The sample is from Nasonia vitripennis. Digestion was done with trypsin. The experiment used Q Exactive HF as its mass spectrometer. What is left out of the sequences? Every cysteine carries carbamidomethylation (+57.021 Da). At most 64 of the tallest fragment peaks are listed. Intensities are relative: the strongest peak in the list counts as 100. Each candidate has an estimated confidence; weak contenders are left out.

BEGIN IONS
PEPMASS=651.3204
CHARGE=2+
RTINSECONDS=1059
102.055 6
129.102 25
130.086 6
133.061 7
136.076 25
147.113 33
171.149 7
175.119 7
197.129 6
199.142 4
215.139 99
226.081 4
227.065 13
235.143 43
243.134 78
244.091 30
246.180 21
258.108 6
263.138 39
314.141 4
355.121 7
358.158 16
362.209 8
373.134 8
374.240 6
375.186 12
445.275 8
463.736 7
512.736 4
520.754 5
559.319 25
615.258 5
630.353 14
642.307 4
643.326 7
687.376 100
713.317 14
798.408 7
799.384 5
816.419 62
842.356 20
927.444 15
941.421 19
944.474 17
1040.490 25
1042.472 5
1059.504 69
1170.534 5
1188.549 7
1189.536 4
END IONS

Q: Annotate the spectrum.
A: y1 (147.113) | y2 (246.180) | y3 (374.240) | y4 (445.275) | y5 (559.319) | y6 (630.353) | y7 (687.376) | y8 (816.419) | y9 (944.474) | y10 (1059.504) | y11 (1188.549) | b2 (243.134) | b3 (358.158) | b5 (615.258) | y1-H2O (129.102) | y1-NH3 (130.086) | y8-H2O (798.408) | y8-NH3 (799.384) | y9-NH3 (927.444) | y9-H2O^2+ (463.736) | y10-NH3 (1042.472) | y11-H2O (1170.534) | a2 (215.139) | precursor-H2O^2+ (642.307) | internal DQ (244.091) | internal QE (258.108) | internal EDQ-H2O (355.121) | internal EDQ (373.134) | Imm-E (102.055)

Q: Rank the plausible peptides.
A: LEDQEGANAQVK, very strong, 99%

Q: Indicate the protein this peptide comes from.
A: Cysteine--tRNA ligase, cytoplasmic (100117013, A0A7M7G7S0), residues 618 to 629.

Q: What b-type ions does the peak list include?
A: b2, b3 and b5.

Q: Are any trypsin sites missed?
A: There are none.

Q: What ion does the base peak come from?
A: m/z 687.376 is labelled y7, which refers to the last 7 residues (GANAQVK), charge 1+.